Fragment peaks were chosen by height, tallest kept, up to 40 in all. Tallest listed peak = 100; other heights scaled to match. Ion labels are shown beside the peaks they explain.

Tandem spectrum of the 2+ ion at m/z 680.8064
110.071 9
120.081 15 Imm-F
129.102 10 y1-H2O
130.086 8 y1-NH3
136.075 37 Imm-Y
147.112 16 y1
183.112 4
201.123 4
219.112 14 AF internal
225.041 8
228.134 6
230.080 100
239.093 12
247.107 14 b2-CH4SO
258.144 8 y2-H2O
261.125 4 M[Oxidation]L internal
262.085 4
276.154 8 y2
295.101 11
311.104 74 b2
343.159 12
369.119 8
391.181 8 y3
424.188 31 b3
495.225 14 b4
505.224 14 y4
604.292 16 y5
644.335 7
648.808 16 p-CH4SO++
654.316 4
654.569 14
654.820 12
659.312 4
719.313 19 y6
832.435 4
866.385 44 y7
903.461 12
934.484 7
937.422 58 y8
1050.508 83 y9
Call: YM[Oxidation]LAFDVNDEK (prob. 99%)
Elemental formula: C60H89N13O21S; Monoisotopic mass: 1359.6017 Da; Intensity explained: 68%; Bonds covered: 9 of 10; Source protein: Alpha-1-acid glycoprotein 1 (ORM1, P02763); Location: 128-138; Species: Homo sapiens; Precursor neutral mass: 1359.598 Da; Stretches of unproven order: Y1-M2

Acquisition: Sample organism: Homo sapiens. The study characterizes chondroitin sulfate linkage and heavy-chain cross-linkage region glycopeptides of the inter-alpha-trypsin inhibitor complex (bikunin) from human plasma, urine and cerebrospinal fluid. Tryptic glycopeptides were enriched by strong anion exchange with stepwise NaCl elution, partially depolymerized with chondroitinase ABC, and analyzed by LC-MS/MS under varying HCD conditions, including sodium adduct analysis and beta elimination. The sample: material: urine. Dissociation method: HCD.